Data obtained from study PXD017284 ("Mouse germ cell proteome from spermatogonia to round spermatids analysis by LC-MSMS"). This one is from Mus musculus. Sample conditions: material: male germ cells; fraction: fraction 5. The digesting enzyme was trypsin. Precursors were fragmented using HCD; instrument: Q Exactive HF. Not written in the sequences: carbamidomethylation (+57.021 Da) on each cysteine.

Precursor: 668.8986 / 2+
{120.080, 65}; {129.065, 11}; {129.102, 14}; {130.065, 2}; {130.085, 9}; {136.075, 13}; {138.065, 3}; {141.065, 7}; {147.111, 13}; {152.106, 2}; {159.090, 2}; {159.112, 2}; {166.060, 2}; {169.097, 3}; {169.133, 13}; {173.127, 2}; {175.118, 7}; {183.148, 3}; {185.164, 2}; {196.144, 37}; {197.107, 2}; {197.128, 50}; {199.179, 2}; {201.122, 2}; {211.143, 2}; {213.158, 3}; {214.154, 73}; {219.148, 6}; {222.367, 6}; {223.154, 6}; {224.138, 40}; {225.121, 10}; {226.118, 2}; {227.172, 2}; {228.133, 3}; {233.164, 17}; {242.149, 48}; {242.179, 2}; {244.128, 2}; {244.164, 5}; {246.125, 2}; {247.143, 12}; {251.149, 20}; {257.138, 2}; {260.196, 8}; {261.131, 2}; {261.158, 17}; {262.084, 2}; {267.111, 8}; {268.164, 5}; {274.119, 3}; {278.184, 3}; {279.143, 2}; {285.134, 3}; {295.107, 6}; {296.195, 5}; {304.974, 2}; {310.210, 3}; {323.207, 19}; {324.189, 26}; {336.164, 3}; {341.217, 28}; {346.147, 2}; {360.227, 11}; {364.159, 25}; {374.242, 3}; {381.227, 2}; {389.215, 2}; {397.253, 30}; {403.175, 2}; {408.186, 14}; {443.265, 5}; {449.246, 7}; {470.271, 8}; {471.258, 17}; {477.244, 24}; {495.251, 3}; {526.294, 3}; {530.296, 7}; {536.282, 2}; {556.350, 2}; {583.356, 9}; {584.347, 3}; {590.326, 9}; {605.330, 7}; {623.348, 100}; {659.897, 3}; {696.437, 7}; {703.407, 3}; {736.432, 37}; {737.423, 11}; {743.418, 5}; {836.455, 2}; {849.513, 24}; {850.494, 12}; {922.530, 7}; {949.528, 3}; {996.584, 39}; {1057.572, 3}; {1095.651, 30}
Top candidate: QLVFLLPEHLK
Probability correct: 99%
Molecular formula: C65H105N15O15 | Calculated monoisotopic mass: 1335.7915 Da | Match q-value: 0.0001 | Source protein: Ribonuclease H2 subunit B (Rnaseh2b, Q80ZV0) | Protein's organism: Mus musculus | Order taken from the database: Q1-L2
Fragment matches: 120.08 [immonium F]; 129.10 [y1-H2O]; 130.09 [y1-NH3]; 147.11 [y1]; 183.15 [int. LP-CO]; 185.16 [int. LV-CO]; 199.18 [int. LL-CO]; 211.14 [int. LP]; 213.16 [int. LV]; 214.15 [a2]; 219.15 [int. VF-CO]; 223.15 [int. HL-CO]; 224.14 [b2-H2O]; 225.12 [b2-NH3]; 227.17 [int. LL]; 233.16 [int. FL-CO]; 242.15 [b2]; 247.14 [int. VF]; 251.15 [int. HL]; 260.20 [y2]; 261.16 [int. FL]; 323.21 [b3-H2O]; 324.19 [b3-NH3]; 341.22 [b3]; 346.15 [int. PEH-H2O]; 360.23 [int. LVF]; 364.16 [int. PEH]; 374.24 [int. FLL]; 397.25 [y3]; 470.27 [b4-H2O]; 471.26 [b4-NH3]; 477.24 [int. LPEH]; 526.29 [y4]; 530.30 [b9-H2O(2+)]; 583.36 [b5-H2O]; 584.35 [b5-NH3]; 623.35 [y5]; 659.90 [prec-H2O(2+)]; 696.44 [b6-H2O]; 736.43 [y6]; 849.51 [y7]; 922.53 [b8-H2O]; 996.58 [y8]; 1095.65 [y9]